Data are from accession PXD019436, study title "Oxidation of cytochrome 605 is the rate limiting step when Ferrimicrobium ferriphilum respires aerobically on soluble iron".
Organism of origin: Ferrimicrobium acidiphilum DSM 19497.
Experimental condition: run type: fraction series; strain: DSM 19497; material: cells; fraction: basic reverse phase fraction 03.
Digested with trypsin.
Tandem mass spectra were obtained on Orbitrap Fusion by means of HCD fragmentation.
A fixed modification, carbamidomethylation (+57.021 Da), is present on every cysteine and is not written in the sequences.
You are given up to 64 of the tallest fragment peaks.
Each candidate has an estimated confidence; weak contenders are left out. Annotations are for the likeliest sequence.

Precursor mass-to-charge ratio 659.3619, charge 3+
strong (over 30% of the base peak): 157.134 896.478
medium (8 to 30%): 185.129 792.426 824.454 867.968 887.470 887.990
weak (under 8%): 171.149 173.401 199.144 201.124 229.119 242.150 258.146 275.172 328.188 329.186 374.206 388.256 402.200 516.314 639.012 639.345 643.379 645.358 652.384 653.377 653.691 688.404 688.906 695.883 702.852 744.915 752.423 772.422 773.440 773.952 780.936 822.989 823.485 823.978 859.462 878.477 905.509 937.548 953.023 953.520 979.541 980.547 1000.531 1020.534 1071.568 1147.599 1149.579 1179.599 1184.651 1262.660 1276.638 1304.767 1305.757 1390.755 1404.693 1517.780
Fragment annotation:
ion	m/z
y2 +QK	275.172
y3 +I	388.256
y4 +Q	516.314
y5 +E	645.358
y6 +F	792.426
y7 +L	905.509
y8 +D	1020.534
y9 +E	1149.579
y10 +L	1262.660
y11 +K	1390.755
y11++	695.883
y12++ +I	752.423
y13++ +G	780.936
y14++ +S	824.454
y15++ +S	867.968
y16++ +G	896.478
y17++ +I	953.023
b2 +AI	185.129
b3 +G	242.150
b4 +S	329.186
b11	1071.568
b12 +L	1184.651
y2-NH3	258.146
y13-NH3++	772.422
y15-NH3++	859.462
y16-H2O++	887.470
a2	157.134
p-NH3+++	653.691
DL-CO internal	201.124
DL internal	229.119
y17++ M+1	953.520
Candidate: AIGSSGIKLEDLFEQIQK (high)
Molecular formula: C88H146N22O29; Explained intensity: 75%; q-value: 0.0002; Taxon: Ferrimicrobium acidiphilum; Measured neutral mass: 1975.064 Da